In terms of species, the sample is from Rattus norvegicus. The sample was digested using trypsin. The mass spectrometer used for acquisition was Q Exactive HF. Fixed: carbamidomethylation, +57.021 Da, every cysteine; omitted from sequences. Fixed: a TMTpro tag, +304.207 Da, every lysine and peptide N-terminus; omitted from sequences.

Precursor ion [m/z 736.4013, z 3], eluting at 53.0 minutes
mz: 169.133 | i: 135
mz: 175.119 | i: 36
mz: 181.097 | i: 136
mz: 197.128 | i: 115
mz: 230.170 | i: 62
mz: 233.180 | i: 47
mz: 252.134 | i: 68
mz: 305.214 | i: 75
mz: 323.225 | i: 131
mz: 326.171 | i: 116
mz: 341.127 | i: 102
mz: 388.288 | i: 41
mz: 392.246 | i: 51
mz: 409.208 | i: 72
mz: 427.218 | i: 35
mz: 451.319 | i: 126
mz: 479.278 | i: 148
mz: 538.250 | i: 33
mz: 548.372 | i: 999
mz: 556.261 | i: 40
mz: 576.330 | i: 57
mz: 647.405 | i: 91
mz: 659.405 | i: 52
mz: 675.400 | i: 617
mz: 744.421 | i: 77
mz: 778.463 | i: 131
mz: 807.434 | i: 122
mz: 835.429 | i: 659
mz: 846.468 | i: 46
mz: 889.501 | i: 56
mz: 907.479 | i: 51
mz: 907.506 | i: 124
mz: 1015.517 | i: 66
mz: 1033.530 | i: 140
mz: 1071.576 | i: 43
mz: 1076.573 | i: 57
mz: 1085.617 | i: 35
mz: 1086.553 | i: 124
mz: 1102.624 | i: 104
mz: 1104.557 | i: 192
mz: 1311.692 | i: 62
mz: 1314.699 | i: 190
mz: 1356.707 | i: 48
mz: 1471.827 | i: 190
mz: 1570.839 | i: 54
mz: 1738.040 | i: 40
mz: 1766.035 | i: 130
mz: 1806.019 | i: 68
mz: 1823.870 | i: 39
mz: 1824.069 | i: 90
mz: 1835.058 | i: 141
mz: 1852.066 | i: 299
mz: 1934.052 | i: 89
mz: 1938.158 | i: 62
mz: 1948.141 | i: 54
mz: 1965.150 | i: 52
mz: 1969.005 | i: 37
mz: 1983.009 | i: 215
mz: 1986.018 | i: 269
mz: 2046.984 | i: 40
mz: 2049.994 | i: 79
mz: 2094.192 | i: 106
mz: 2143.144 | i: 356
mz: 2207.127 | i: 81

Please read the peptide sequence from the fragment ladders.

Converting the precursor at m/z 736.4013 (3+) to neutral mass gives 2206.182 Da.

y ions read from the C-terminal end; the starting point is water plus a proton (19.018):
y1 451.319: +432.301 = K(+304.21)
y2 548.372: +97.053 = P
y4 778.463: +230.091 = a gap that fits E + T, or M + V (order open)
y5 907.506: +129.043 = E
What is left from the last y ion to MH+: 1299.68 = unidentified residues

b ladder, read from the N-terminal end, beginning with a proton (1.007):
b1 392.246: +391.239 = S with the terminal +304.21
b2 479.278: +87.032 = S
b3 576.330: +97.052 = P
b4 675.400: +99.070 = V
b5 835.429: +160.029 = C(+57.02)
b7 1033.530: +198.101 = a gap that fits P + T (order open)
b8 1104.557: +71.027 = A

Given the precursor mass, the b ion at 1104.557 and the y ion at 907.506 break bonds that are 196.13 apart: a gap that fits P + V (order open)

Putting the steps together: SSPVC[gap 198.101]A[gap 196.13]E[gap 230.091]PK. This is not a full sequence.

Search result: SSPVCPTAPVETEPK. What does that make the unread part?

- PT: calculated 198.100, observed 198.101
- PV: calculated 196.121, observed 196.13
- TE: calculated 230.090, observed 230.091
Its calculated mass is 2206.180 Da, and the precursor gives 2206.182.

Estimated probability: 0.99
Assigned peaks: 169.13 is int PV-CO, 197.13 is int PV, 305.21 is cleaved tag, 326.17 is int PVE, 392.25 is b1, 427.22 is int PVET, 451.32 is y1, 479.28 is b2, 548.37 is y2, 556.26 is int PVETE, 576.33 is b3, 647.41 is a4, 659.41 is y3-H2O, 675.40 is b4, 778.46 is y4, 807.43 is y12-H2O^2+, 835.43 is b5, 889.50 is y5-H2O, 907.51 is y5, 1015.52 is b7-H2O, 1033.53 is b7, 1076.57 is a8, 1085.62 is y7-H2O, 1086.55 is b8-H2O, 1104.56 is b8